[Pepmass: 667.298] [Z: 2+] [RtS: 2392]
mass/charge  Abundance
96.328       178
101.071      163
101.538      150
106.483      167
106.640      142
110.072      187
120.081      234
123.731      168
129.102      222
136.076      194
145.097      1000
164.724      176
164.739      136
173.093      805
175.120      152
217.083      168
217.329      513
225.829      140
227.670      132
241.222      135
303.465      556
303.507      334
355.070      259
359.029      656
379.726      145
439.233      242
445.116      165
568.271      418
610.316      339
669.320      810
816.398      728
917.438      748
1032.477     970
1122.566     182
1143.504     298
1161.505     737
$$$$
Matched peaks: 120.08 [imm F], 136.08 [imm Y], 145.10 [a(2)], 173.09 [b(2)], 175.12 [y(1)], 217.08 [internal DT], 439.23 [y(3)], 568.27 [y(4)], 669.32 [y(5)], 816.40 [y(6)], 917.44 [y(7)], 1032.48 [y(8)], 1143.50 [y(9)-H2O], 1161.51 [y(9)]
Candidates, best first:
* TAEDTFTEYTR (confidence 99%)
Mods: none
Elemental formula: C57H84N14O23
Calculated monoisotopic mass: 1332.5834 Da
Backbone bonds with an ion: 8 of 10
Source protein: Golgi to ER traffic protein 4 homolog (CG9853, Q9VN19)
Protein's organism: Drosophila melanogaster

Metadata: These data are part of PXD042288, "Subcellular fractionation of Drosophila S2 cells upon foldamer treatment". organism=Drosophila melanogaster. Experimental condition: material: cultured cells; medium: Schneider's Drosophila medium; time: 48 h. The proteins had been digested by trypsin. MS/MS on Q Exactive HF, fragmentation by HCD.